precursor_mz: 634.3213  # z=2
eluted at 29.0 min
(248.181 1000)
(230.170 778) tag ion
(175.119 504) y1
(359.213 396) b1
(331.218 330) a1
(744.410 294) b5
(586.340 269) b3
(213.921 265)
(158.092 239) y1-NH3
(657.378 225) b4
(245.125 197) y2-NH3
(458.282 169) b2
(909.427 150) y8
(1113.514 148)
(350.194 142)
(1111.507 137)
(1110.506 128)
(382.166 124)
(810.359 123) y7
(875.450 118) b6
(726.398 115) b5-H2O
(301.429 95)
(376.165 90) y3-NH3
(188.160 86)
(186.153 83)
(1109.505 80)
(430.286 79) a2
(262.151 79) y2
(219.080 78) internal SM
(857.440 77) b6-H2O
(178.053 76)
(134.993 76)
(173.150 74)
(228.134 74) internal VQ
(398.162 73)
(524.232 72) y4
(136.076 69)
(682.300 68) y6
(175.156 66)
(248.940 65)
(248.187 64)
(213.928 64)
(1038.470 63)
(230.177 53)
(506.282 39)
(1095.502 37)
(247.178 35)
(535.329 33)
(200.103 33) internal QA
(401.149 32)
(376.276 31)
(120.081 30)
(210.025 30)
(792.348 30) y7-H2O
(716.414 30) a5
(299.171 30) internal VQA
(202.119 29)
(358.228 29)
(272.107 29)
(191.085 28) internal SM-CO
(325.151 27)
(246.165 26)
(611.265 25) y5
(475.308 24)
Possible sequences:
1. (+229.16)-EVQASMMSR: 99%
Mass error: +1.4 ppm | Bonds covered: 8 of 8 | Source protein: Cytoskeleton-associated protein 4 (Ckap4, Q8BMK4) | Position in protein: 275-283

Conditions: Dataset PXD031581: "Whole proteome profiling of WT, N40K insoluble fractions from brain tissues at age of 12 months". This one is from Mus musculus. Conditions of this sample: run type: fraction series; material: hippocampus; time: 12 months of age; extract: RIPA-insoluble fraction (8 M urea, 2% SDS); tmt mix: wild type and N40K transgenic; fraction: 34. Digestion: trypsin. Fragmentation by HCD; spectra measured on Q Exactive HF.